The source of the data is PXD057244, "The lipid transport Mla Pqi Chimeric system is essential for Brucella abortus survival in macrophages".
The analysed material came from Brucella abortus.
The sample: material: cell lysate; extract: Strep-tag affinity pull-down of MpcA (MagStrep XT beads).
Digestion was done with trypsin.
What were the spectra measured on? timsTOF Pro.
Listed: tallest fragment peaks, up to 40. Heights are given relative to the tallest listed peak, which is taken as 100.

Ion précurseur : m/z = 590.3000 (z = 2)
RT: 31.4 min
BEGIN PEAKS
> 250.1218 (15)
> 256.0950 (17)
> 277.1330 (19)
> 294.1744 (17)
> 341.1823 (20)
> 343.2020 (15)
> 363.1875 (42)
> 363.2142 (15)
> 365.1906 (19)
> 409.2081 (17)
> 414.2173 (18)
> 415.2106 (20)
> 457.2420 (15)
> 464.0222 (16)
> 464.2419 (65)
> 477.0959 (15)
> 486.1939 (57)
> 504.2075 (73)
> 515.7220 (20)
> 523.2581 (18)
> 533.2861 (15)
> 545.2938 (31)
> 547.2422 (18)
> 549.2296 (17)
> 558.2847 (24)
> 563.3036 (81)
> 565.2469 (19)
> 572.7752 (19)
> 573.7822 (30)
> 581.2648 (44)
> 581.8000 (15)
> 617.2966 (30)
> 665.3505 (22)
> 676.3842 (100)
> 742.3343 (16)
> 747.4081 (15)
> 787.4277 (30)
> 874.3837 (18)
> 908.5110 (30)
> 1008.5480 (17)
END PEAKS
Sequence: (-17.03)-QYTQLVTTDK
Estimated confidence: 90%
Modifications: cyclisation to pyroglutamate on the N-terminus | Monoisotopic mass: 1178.5819 Da | Measured neutral mass: 1178.585 Da | Residues whose order the peaks leave open: Q1-Q4, T8-K10
Matched peaks:
363.1875	y3
464.2419	y4
486.1939	b4-H2O
504.2075	b4
545.2938	y5-H2O
563.3036	y5
617.2966	b5
676.3842	y6
787.4277	y7-NH3